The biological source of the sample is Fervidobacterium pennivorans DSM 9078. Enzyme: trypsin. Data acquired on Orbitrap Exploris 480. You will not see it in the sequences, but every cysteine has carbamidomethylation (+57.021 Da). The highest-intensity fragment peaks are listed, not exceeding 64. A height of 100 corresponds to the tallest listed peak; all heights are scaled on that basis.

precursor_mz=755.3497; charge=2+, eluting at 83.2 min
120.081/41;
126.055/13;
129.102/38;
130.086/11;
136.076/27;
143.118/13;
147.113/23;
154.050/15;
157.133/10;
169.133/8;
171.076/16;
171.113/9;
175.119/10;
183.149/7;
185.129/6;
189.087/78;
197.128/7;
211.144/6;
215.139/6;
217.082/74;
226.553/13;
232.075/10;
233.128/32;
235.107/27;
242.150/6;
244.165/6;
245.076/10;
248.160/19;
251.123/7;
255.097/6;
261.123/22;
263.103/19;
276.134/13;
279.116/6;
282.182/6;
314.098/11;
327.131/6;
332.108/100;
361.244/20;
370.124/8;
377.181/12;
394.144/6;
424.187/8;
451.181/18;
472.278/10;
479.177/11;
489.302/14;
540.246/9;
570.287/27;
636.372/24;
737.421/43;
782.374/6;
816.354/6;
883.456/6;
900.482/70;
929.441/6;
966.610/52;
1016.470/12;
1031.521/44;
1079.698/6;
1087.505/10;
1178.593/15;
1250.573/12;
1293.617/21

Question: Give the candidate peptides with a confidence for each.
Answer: SEDFMYTFQLTK (prob. 0.99)

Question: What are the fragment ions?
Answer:
- b3, 332.108
- a2, 189.087
- b2, 217.082
- y7, 900.482
- y8, 1031.521
- y6, 737.421
- immonium F, 120.081
- y1-H2O, 129.102
- immonium Y, 136.076
- internal DF-CO, 235.107
- y5, 636.372
- y1, 147.113
- y10, 1293.617
- y3, 361.244
- internal DF, 263.103
- y2, 248.160
- a4, 451.181
- y9, 1178.593
- y4, 489.302
- internal FQ, 276.134
- internal TFQ, 377.181
- b4, 479.177
- y1-NH3, 130.086
- b3-H2O, 314.098
- y4-NH3, 472.278
- internal ED, 245.076
- internal YTFQ, 540.246
- internal FM-CO, 251.123
- internal LT-H2O, 197.128
- internal DFM, 394.144
- internal FM, 279.116
- internal QL, 242.150
- internal LT, 215.139
- y7-NH3, 883.456

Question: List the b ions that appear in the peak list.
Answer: b2, b3 and b4.

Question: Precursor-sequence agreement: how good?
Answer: The m/z should be 755.3501 in theory, so the error is -0.6 ppm.